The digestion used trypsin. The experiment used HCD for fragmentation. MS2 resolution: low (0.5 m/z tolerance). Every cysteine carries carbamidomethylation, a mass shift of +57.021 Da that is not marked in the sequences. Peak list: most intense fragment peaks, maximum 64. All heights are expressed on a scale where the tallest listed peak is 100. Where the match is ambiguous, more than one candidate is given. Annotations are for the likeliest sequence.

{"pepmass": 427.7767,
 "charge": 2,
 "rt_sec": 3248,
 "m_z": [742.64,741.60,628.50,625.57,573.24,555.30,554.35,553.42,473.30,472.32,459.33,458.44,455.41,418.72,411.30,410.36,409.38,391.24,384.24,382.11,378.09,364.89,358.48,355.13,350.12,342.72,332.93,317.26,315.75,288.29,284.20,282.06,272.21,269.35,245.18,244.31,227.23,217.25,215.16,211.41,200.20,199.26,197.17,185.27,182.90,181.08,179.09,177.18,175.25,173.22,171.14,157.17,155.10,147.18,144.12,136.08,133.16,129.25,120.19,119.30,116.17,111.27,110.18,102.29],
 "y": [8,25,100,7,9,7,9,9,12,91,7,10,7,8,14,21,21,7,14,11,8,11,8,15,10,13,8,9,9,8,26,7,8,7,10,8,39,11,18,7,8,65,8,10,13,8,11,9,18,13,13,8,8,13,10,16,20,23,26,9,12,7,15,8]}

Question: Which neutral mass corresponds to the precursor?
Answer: The neutral mass is 853.539 Da, from (m/z − 1.00728) × 2.

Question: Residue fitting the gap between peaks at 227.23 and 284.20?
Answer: For a gap of 56.97, the match is glycine (G), with residue mass 57.02.

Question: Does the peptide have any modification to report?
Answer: No, none to report.

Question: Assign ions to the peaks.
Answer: 175.25 [y1]; 472.32 [y4]; 628.50 [y6]; 741.60 [y7]; 227.23 [b2]; 284.20 [b3]; 157.17 [y1-H2O]; 455.41 [y4-NH3]; 553.42 [y5-H2O]; 199.26 [a2]; 473.30 [y4 M+1]; 742.64 [y7 M+1]

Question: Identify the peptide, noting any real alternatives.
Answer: LLGVPVTR - fairly high, 95%